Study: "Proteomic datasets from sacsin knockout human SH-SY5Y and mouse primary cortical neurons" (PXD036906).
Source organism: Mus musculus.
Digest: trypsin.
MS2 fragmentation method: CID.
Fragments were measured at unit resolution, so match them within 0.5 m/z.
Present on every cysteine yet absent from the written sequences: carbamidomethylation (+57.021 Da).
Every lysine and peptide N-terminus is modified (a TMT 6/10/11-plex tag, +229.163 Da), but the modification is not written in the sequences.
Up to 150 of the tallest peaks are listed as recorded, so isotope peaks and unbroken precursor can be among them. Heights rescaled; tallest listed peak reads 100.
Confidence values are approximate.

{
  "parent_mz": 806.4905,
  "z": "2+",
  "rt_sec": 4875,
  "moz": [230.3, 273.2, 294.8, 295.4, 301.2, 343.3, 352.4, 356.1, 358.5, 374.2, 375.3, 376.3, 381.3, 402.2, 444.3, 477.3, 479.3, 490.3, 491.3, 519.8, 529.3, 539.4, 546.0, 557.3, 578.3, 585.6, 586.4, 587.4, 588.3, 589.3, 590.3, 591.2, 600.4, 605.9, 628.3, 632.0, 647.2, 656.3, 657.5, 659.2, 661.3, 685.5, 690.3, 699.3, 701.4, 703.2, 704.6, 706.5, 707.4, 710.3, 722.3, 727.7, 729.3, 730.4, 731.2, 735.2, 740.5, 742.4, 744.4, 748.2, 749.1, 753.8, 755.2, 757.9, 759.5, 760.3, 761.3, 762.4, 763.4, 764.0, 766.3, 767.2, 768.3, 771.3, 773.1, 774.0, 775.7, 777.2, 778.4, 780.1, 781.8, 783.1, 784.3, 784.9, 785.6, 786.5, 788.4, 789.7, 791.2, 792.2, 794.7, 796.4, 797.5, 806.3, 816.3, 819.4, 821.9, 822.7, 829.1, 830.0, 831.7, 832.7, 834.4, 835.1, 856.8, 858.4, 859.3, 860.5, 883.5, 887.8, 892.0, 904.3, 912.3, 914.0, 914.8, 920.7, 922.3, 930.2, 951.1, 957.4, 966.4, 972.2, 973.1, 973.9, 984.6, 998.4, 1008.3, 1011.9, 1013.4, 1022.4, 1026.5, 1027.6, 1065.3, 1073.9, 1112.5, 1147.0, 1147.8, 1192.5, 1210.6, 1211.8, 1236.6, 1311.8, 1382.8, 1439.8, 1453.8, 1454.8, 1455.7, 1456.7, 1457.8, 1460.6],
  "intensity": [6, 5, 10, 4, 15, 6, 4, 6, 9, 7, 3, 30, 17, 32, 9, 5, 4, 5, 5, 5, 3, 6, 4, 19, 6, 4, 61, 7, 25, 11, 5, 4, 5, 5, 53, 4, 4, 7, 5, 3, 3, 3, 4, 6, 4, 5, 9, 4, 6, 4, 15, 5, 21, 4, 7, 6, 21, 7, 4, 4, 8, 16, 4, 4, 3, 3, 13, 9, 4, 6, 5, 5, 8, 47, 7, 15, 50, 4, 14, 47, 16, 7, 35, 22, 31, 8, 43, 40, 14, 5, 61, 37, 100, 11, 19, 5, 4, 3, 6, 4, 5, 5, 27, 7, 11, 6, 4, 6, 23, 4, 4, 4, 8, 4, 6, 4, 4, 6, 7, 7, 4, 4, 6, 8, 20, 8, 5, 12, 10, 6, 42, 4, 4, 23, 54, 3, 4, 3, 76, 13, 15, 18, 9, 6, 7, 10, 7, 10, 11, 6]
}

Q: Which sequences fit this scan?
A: {"ATPETSPLPLK": "99%"}

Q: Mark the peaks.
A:
y1 376.3
y3 586.4
y5 796.4
y6 883.5
y7 984.6
y8++ 557.3
y9 1210.6
y10 1311.8
b1 301.2
b2 402.2
b4 628.3
b5 729.3
b6 816.3
b8 1026.5
b10 1236.6
y5-H2O 778.4
a1 273.2
a2 374.2
a4 600.4
a5 701.4
p-H2O++ 797.5
y3 M+1 587.4
b5 M+1 730.4
b8 M+1 1027.6
y9 M+1 1211.8

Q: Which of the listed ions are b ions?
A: b1, b2, b4, b5, b6, b8 and b10.

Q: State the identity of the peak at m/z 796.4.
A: Peak at m/z 796.4, assigned y5: the last 5 residues (PLPLK), charge 1+.

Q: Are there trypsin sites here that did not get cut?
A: None.